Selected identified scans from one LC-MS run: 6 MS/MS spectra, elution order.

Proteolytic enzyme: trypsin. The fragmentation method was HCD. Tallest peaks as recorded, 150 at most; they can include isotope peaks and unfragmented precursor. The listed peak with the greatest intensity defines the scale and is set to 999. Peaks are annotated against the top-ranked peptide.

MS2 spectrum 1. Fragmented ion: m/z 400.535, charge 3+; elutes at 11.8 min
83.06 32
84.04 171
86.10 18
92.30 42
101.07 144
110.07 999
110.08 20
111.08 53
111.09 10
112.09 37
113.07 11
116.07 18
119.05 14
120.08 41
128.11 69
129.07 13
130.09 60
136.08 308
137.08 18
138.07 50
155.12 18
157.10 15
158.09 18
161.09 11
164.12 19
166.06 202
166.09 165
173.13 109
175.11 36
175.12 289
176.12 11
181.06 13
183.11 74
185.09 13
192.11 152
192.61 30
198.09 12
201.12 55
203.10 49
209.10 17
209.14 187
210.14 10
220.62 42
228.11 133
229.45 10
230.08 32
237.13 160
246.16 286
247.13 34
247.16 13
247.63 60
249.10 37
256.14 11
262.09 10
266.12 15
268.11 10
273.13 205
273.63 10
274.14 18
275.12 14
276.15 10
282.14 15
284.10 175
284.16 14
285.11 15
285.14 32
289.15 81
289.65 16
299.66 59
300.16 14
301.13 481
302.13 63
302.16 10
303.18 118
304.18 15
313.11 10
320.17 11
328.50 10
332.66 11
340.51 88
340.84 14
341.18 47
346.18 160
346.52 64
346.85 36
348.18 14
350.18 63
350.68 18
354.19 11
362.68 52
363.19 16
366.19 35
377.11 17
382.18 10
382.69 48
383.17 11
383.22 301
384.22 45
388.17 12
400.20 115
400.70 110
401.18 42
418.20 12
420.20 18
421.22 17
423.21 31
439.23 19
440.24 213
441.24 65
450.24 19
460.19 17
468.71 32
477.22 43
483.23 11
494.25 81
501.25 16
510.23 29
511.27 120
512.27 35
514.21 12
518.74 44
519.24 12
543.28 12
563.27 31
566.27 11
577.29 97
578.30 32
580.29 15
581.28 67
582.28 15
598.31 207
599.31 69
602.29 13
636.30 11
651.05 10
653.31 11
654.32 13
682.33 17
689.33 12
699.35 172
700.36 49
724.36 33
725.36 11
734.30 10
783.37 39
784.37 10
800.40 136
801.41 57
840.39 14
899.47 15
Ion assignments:
mz,ion
84.04,immonium Q-NH3
101.07,immonium Q
110.07,immonium H
111.08,immonium H isotope
112.09,immonium R-NH3
136.08,immonium Y
137.08,immonium Y isotope
158.09,y1-NH3
173.13,internal VT-CO
175.11,internal TT-CO
175.12,y1
176.12,y1 isotope
183.11,internal VT-H2O
185.09,internal TT-H2O
192.11,y3++
192.61,y3++ isotope
201.12,internal VT
203.10,internal TT
209.10,internal HA
209.14,internal HV-CO
210.14,internal HV-CO isotope
237.13,internal HV
246.16,y2
247.16,y2 isotope
247.63,y4-NH3++
256.14,y4++
266.12,internal QH
273.13,a2
274.14,a2 isotope
299.66,y5++
300.16,y5++ isotope
301.13,b2
302.13,b2 isotope
341.18,y6-H2O++
346.18,y9+++
346.52,y9+++ isotope
346.85,y9+++ 2nd isotope
350.18,y6++
350.68,y6++ isotope
366.19,y3-NH3
382.18,b3-H2O
383.22,y3
384.22,y3 isotope
439.23,internal HVTT
450.24,y8++
483.23,b4-H2O
494.25,y4-NH3
501.25,b4
511.27,y4
580.29,y5-H2O
581.28,y5-NH3
582.28,y5-NH3 isotope
598.31,y5
599.31,y5 isotope
602.29,b5
682.33,y6-NH3
689.33,b6
699.35,y6
700.36,y6 isotope
783.37,y7-NH3
800.40,y7
801.41,y7 isotope
899.47,y8
Call: YHVTTSQHAR
Certainty: near certain
Modifications: none; Theoretical neutral mass: 1198.5843 Da; Bonds covered: 9 of 9; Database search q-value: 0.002; Neutral mass: 1198.583 Da

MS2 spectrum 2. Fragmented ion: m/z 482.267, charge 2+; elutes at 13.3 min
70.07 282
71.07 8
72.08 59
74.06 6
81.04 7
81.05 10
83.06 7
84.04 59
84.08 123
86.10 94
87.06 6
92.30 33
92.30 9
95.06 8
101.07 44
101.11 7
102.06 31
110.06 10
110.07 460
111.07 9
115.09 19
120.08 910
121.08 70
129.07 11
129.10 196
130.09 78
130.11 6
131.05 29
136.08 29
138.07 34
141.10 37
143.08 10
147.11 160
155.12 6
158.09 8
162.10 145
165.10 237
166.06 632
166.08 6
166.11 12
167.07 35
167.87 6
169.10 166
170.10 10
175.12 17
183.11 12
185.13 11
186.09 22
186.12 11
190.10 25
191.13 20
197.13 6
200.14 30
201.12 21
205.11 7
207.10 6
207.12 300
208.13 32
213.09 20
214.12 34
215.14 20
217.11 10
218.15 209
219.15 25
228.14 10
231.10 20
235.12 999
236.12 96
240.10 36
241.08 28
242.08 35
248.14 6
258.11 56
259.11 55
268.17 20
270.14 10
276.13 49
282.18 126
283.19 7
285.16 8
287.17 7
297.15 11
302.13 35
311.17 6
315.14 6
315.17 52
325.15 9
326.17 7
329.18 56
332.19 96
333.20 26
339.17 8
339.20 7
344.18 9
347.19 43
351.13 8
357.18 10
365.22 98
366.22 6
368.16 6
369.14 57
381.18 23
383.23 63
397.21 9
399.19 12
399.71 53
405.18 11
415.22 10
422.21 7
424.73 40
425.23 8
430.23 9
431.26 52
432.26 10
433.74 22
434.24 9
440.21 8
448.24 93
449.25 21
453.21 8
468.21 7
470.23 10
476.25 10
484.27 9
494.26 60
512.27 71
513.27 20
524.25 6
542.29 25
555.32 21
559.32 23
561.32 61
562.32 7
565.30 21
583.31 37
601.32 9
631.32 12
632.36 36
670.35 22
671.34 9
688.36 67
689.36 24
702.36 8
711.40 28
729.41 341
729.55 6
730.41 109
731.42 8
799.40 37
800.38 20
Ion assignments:
mz,ion
70.07,immonium P
71.07,immonium P isotope
74.06,immonium T
84.04,immonium E-H2O
84.08,immonium K-NH3
86.10,immonium L/I
101.11,immonium K
102.06,immonium E
110.07,immonium H
111.07,immonium H isotope
129.10,y1-H2O
130.09,y1-NH3
130.11,y1-H2O isotope
141.10,internal PA-CO
147.11,y1
169.10,internal PA
170.10,internal PA isotope
185.13,internal AL
197.13,internal LT-H2O
200.14,y2-H2O
201.12,y2-NH3
207.12,a2
208.13,a2 isotope
213.09,internal TE-H2O
215.14,internal LT
217.11,b2-H2O
218.15,y2
219.15,y2 isotope
231.10,internal TE
235.12,b2
236.12,b2 isotope
282.18,internal PAL
283.19,internal PAL isotope
302.13,internal TEA
326.17,internal LTE-H2O
329.18,y3-H2O
344.18,internal LTE
347.19,y3
383.23,internal PALT
415.22,internal ALTE
424.73,y8-H2O++
425.23,y8-NH3++
430.23,y4-H2O
433.74,y8++
434.24,y8++ isotope
448.24,y4
449.25,y4 isotope
512.27,internal PALTE
513.27,internal PALTE isotope
561.32,y5
562.32,y5 isotope
583.31,internal PALTEA
632.36,y6
711.40,y7-H2O
729.41,y7
730.41,y7 isotope
731.42,y7 2nd isotope
Call: PHPALTEAK
Certainty: near certain
Modifications: none; Theoretical neutral mass: 962.5185 Da; Bonds covered: 8 of 8; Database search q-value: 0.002; Neutral mass: 962.519 Da

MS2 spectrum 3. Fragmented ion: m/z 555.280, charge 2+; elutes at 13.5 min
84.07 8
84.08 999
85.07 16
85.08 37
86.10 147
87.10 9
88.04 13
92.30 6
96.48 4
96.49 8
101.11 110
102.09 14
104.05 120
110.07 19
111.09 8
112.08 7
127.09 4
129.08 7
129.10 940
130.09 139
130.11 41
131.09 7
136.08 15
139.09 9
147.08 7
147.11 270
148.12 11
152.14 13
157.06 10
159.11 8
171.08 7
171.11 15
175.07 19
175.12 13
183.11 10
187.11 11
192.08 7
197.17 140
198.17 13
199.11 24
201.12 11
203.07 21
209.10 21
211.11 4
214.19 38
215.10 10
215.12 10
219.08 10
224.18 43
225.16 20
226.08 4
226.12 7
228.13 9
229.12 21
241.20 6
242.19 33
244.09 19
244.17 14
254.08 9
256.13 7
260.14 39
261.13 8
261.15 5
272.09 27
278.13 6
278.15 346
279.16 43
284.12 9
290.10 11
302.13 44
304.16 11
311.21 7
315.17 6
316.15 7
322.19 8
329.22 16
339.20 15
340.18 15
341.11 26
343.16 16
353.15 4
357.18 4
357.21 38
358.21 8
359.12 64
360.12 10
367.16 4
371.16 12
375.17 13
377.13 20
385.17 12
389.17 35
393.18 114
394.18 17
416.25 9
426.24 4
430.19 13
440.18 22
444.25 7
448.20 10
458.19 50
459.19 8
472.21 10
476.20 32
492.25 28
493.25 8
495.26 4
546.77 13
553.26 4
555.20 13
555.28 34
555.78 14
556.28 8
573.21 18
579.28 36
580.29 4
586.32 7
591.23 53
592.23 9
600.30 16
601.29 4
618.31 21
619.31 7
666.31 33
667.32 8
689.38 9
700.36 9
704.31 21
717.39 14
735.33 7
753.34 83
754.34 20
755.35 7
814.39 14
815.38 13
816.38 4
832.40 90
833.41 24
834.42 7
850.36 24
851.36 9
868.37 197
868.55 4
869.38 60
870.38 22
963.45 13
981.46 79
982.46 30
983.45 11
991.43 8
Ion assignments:
mz,ion
84.08,immonium K-NH3
85.08,immonium K-NH3 isotope
86.10,immonium L/I
87.10,immonium L/I isotope
88.04,immonium D
101.11,a1
104.05,immonium M
129.10,y1-H2O
130.09,y1-NH3
130.11,y1-H2O isotope
131.09,y1-NH3 isotope
147.11,y1
148.12,y1 isotope
187.11,y2-NH3
214.19,a2
224.18,b2-H2O
225.16,b2-NH3
242.19,b2
260.14,y5++
315.17,y3-H2O
316.15,y3-NH3
329.22,a3
339.20,b3-H2O
340.18,b3-NH3
357.21,b3
416.25,a4
426.24,b4-H2O
444.25,b4
546.77,precursor-NH3++
555.28,precursor++
555.78,precursor++ isotope
666.31,y6
667.32,y6 isotope
735.33,y7-H2O
753.34,y7
754.34,y7 isotope
755.35,y7 2nd isotope
850.36,y8-H2O
851.36,y8-H2O isotope
868.37,y8
869.38,y8 isotope
870.38,y8 2nd isotope
963.45,b9
981.46,y9
982.46,y9 isotope
983.45,y9 2nd isotope
Call: KLDSM[+15.9949]VSEGK
Certainty: near certain
Modifications: oxidation on M5; Theoretical neutral mass: 1108.5434 Da; Bonds covered: 6 of 9; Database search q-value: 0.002; Neutral mass: 1108.545 Da

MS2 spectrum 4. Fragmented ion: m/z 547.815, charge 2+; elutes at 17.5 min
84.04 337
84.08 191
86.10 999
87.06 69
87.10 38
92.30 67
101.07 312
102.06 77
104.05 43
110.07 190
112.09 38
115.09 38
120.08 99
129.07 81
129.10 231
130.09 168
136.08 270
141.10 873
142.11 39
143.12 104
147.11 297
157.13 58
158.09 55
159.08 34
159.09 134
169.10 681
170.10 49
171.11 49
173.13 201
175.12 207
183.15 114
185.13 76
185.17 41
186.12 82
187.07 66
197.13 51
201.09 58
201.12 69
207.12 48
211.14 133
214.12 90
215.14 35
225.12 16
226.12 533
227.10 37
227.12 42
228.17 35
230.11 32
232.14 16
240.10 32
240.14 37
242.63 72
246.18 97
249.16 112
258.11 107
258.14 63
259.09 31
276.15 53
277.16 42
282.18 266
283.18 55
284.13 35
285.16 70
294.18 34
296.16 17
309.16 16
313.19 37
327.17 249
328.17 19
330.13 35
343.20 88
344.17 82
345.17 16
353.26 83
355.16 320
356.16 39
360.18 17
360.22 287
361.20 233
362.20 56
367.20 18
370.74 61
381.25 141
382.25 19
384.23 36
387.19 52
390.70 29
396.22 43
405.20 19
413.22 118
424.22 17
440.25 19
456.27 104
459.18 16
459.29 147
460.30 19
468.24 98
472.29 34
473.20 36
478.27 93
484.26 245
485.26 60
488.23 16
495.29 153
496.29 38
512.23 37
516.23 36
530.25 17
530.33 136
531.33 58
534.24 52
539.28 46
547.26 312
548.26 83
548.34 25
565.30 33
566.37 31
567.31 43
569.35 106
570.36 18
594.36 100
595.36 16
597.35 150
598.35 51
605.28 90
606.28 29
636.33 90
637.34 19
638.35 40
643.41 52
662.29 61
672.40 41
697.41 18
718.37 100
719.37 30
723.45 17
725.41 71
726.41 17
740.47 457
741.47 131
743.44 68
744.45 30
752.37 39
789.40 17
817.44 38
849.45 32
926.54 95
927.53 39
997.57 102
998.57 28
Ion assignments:
mz,ion
84.04,immonium E-H2O
84.08,immonium K-NH3
86.10,immonium L/I
87.06,immonium N
87.10,immonium L/I isotope
101.07,internal AG-CO
102.06,immonium E
129.07,internal AG
129.10,y1-H2O
130.09,y1-NH3
141.10,a2
142.11,a2 isotope
143.12,internal AV-CO
147.11,y1
157.13,internal LA-CO
159.08,internal GE-CO
169.10,b2
170.10,b2 isotope
171.11,internal AV
183.15,internal PL-CO
185.13,internal LA
186.12,internal VN-CO
187.07,internal GE
211.14,internal PL
214.12,internal VN
226.12,b3
227.10,internal EP
227.12,b3 isotope
228.17,y2-H2O
240.10,internal AGE-H2O
246.18,y2
258.11,internal AGE
282.18,internal PLA
283.18,internal PLA isotope
284.13,internal GEP
313.19,internal VNV
327.17,a4
328.17,a4 isotope
343.20,y3-NH3
355.16,b4
356.16,b4 isotope
360.22,y3
370.74,y7++
381.25,internal PLAV
382.25,internal PLAV isotope
384.23,internal AVNV
459.29,y4
460.30,y4 isotope
495.29,internal PLAVN
496.29,internal PLAVN isotope
530.33,y5
531.33,y5 isotope
565.30,b6
594.36,internal PLAVNV
595.36,internal PLAVNV isotope
636.33,b7
637.34,b7 isotope
643.41,y6
740.47,y7
741.47,y7 isotope
849.45,b9
926.54,y9
927.53,y9 isotope
997.57,y10
998.57,y10 isotope
Call: PAGEPLAVNVK
Certainty: near certain
Modifications: none; Theoretical neutral mass: 1093.6132 Da; Bonds covered: 10 of 10; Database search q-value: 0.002; Neutral mass: 1093.615 Da

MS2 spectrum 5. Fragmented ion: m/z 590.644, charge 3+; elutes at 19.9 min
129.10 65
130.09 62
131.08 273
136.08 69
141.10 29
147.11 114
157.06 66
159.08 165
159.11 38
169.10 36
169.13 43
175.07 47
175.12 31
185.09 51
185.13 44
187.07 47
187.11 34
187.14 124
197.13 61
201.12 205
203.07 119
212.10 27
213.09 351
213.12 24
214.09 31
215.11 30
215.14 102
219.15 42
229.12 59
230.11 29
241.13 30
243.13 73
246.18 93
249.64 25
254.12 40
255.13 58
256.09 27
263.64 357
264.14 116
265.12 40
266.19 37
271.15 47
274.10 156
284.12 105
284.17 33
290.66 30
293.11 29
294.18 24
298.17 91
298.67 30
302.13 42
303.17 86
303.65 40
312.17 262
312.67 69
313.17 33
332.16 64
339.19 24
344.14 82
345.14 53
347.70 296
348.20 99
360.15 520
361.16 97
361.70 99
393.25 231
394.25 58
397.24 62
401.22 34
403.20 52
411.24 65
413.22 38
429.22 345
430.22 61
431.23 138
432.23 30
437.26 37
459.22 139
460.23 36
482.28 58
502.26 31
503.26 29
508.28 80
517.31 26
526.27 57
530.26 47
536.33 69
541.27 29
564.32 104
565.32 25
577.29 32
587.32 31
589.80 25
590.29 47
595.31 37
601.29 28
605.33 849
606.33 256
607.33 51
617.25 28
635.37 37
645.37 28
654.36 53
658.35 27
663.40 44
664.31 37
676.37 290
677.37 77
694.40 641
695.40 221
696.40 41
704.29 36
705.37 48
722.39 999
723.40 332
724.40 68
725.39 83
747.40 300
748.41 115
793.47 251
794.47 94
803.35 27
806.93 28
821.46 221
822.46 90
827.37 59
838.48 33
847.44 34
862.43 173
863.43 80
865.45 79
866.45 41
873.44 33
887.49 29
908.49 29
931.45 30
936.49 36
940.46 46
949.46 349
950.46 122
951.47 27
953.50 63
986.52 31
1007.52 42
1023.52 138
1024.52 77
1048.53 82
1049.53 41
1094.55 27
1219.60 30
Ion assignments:
mz,ion
129.10,y1-H2O
130.09,y1-NH3
131.08,a2
141.10,internal AP-CO
147.11,y1
159.08,b2
159.11,internal VS-CO
169.10,internal AP
175.07,internal SD-CO
185.09,internal PD-CO
187.07,internal DA
187.11,internal VS
197.13,y3++
203.07,internal SD
213.09,internal PD
214.09,internal PD isotope
215.11,b4++
246.18,y2
255.13,b5-NH3++
256.09,b3-NH3
263.64,b5++
264.14,b5++ isotope
271.15,internal NR
274.10,internal SDA
284.12,internal APD
294.18,internal PPV
302.13,internal VSD
303.17,y5++
303.65,b6-NH3++
312.17,b6++
312.67,b6++ isotope
313.17,b6++ 2nd isotope
345.14,internal SDAA
360.15,internal PDF
361.16,internal PDF isotope
361.70,b7++
393.25,y3
394.25,y3 isotope
401.22,a4
411.24,b8++
429.22,b4
430.22,b4 isotope
459.22,internal PDFV
460.23,internal PDFV isotope
503.26,b10-H2O++
508.28,y4
526.27,b5
587.32,y5-H2O
595.31,internal PPVVSD
605.33,y5
606.33,y5 isotope
607.33,y5 2nd isotope
658.35,y6-H2O
676.37,y6
677.37,y6 isotope
694.40,a7
695.40,a7 isotope
696.40,a7 2nd isotope
722.39,b7
723.40,b7 isotope
724.40,b7 2nd isotope
747.40,y7
748.41,y7 isotope
793.47,a8
794.47,a8 isotope
821.46,b8
822.46,b8 isotope
862.43,y8
863.43,y8 isotope
908.49,b9
931.45,y9-H2O
949.46,y9
950.46,y9 isotope
951.47,y9 2nd isotope
1023.52,b10
1024.52,b10 isotope
1048.53,y10
1049.53,y10 isotope
1094.55,b11
Call: SANRPPVVSDAAPDFVK
Certainty: near certain
Modifications: none; Theoretical neutral mass: 1768.9108 Da; Bonds covered: 14 of 16; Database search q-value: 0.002; Neutral mass: 1768.910 Da

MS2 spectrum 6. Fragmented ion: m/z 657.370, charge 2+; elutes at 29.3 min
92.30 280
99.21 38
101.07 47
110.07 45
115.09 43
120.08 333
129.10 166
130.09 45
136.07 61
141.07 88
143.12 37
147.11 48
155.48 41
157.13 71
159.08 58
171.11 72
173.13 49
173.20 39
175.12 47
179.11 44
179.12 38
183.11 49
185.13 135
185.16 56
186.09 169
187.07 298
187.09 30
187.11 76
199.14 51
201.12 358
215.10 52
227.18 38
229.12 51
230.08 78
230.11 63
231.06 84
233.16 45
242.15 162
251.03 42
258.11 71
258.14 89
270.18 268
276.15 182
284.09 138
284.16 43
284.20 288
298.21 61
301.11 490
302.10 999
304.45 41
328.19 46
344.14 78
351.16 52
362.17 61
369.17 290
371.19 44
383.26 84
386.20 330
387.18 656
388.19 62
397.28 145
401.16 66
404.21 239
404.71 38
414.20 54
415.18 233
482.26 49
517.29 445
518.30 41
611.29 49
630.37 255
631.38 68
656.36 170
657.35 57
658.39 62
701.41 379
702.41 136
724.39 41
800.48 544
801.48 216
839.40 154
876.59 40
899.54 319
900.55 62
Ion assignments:
mz,ion
101.07,immonium Q
129.10,y1-H2O
130.09,y1-NH3
143.12,internal VA-CO
147.11,y1
157.13,internal AL-CO
159.08,a2
171.11,internal VA
185.13,internal AL
187.07,b2
199.14,internal VV
201.12,internal DI-CO
227.18,internal LL
229.12,internal DI
230.11,internal QE-CO
231.06,internal N[+0.9840]D
242.15,internal LQ
258.11,internal QE
258.14,y2-H2O
270.18,internal VVA
276.15,y2
284.09,b3-H2O
284.20,internal VAL
298.21,internal ALL
302.10,b3
328.19,internal DIV
344.14,internal N[+0.9840]DI
371.19,internal LQE
383.26,internal IVVA
386.20,y3-H2O
387.18,y3-NH3
388.19,y3-NH3 isotope
397.28,internal VALL
404.21,y3
415.18,b4
517.29,y4
630.37,y5
631.38,y5 isotope
701.41,y6
702.41,y6 isotope
800.48,y7
801.48,y7 isotope
899.54,y8
900.55,y8 isotope
Call: AN[+0.9840]DIVVALLQEK
Certainty: near certain
Modifications: deamidation on N2; Theoretical neutral mass: 1312.7238 Da; Bonds covered: 10 of 11; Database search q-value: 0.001; Neutral mass: 1312.725 Da